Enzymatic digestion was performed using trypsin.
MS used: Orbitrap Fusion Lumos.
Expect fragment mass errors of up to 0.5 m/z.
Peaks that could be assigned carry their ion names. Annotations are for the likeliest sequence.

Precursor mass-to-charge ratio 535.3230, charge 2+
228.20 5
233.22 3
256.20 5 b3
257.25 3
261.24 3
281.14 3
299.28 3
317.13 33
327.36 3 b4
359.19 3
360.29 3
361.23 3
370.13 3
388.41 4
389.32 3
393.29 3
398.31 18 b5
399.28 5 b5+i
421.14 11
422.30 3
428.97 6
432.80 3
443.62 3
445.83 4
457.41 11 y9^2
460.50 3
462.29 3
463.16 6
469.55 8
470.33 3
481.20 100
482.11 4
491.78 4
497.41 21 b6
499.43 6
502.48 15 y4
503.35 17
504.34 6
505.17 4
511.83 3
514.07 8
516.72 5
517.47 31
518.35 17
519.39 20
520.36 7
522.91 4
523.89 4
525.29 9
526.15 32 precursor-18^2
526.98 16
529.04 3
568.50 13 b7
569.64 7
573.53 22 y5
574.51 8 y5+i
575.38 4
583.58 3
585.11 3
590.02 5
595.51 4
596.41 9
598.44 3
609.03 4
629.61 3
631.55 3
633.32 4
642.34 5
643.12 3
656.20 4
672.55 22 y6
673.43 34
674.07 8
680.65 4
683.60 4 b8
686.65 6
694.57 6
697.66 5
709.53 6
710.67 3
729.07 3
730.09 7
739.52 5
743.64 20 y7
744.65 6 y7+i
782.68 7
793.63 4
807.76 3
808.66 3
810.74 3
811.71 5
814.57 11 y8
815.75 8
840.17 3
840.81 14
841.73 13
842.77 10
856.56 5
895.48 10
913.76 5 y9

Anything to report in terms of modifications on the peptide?
No.

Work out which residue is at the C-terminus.
Arginine, R.

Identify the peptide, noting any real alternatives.
* GVVAAVADVLR, 0.99

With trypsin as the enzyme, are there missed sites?
No, none.

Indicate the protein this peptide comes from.
La protein 1 (SELMODRAFT_168828, D8R7Q6), residues 96 to 106; it is shared, with other genes numbering 1.